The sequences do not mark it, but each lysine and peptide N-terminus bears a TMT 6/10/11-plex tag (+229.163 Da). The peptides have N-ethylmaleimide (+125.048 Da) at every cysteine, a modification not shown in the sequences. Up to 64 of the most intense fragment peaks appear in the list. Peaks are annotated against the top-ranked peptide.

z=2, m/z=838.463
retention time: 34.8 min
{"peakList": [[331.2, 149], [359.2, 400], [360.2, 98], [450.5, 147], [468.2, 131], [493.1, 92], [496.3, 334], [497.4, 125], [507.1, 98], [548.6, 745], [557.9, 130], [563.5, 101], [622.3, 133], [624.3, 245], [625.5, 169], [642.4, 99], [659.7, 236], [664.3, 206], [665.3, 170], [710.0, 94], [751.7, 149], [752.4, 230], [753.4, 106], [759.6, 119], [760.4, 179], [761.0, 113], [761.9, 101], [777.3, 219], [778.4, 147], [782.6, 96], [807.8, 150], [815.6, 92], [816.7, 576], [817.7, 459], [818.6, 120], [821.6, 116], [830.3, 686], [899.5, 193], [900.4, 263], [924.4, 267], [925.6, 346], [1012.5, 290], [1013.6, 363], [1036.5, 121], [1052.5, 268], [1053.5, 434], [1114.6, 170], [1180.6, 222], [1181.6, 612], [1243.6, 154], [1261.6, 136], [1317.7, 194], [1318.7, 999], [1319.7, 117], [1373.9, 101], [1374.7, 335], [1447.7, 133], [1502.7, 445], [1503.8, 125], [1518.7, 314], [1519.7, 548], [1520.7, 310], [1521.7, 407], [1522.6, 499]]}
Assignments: y5 664.3; y6 +I 777.3; y7 +F 924.4; y8 +Q 1052.5; y9 +Q 1180.6; y10 +H 1317.7; b1 +E 359.2; b2 +H 496.3; b3 +Q 624.3; b4 +Q 752.4; b5 +F 899.5; b6 +I 1012.5; y6-NH3 760.4; b8-NH3 1243.6; a1 331.2; a2 468.2; precursor-NH3^2 830.3; b1+i 360.2; b2+i 497.4; b4+i 753.4
Top hit: EHQQFITFLQR 99%
Explained intensity: 29%
Cleavages seen: 6 of 10
Measured neutral mass: 1674.911 Da

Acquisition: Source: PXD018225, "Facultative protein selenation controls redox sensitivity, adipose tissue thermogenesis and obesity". The material is from Mus musculus. The study developed a mass spectrometric method to detect selenium incorporated into proteins in place of sulfur, focusing on thermogenic adipose tissue in mice. It examined facultative selenocysteine incorporation at cysteine sites such as UCP1 C253 and the effect of dietary selenium supplementation. Cleaved with trypsin. Precursors were fragmented using CID; instrument: LTQ Orbitrap Velos. Low-resolution MS/MS; allow 0.5 m/z on fragment masses.